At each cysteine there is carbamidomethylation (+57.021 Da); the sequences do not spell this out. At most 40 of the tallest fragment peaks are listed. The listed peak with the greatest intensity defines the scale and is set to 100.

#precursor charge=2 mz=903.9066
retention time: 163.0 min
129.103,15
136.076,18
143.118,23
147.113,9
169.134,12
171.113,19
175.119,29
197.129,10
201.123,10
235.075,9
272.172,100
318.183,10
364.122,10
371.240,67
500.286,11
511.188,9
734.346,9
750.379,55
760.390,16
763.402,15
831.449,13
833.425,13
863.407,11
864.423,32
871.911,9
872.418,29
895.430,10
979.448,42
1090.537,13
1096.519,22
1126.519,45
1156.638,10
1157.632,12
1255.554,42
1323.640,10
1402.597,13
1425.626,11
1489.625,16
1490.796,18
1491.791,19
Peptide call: no peptide assigned

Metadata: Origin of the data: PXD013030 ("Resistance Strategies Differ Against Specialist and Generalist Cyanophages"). Recorded for this sample: organism: Synechococcus; treatment: cyanophage infection. Digestion of the proteins employed trypsin. Run on Q Exactive, fragmented with HCD.